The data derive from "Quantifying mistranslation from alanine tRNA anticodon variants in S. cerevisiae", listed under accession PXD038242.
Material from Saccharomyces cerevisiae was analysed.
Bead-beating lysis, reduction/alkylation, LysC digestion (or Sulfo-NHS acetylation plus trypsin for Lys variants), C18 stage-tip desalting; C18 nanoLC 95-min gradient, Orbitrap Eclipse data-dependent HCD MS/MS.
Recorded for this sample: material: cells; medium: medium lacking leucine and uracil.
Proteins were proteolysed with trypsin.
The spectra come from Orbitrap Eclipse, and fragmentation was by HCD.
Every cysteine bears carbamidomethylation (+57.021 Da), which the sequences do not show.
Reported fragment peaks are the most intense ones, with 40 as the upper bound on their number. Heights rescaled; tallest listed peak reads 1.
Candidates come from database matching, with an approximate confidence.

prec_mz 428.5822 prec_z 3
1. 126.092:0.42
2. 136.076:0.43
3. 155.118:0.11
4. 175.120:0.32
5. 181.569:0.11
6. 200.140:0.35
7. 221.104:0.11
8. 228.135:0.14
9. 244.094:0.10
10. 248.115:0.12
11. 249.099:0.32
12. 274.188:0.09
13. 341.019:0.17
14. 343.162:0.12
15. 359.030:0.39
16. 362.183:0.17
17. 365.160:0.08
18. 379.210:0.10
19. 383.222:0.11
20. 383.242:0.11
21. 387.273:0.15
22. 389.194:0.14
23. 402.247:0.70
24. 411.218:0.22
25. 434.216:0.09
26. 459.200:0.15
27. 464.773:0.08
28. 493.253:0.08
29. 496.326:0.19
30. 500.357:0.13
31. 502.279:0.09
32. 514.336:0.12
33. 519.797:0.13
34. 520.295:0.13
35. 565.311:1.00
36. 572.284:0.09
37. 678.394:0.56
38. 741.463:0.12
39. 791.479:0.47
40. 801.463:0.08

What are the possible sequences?
1. NIQHLLYGK[+42.0106]R (99%)

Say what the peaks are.
m/z 565.311: y4
m/z 402.247: y3
m/z 678.394: y5
m/z 791.479: y6
m/z 136.076: immonium Y
m/z 126.092: immonium K(ac)-NH3
m/z 200.140: a2
m/z 175.120: y1
m/z 228.135: b2
m/z 520.295: y8-NH3^2
m/z 379.210: internal IQH
m/z 493.253: b4
m/z 464.773: y7^2

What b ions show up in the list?
b2 and b4.

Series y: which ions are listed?
y1, y3, y4, y5, y6 and y7.

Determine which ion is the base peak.
m/z 565.311 is due to y4, that is, the last 4 residues (YGKR), charge 1+.

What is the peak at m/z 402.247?
The peak at m/z 402.247 belongs to y3, i.e. the last 3 residues (GKR), charge 1+.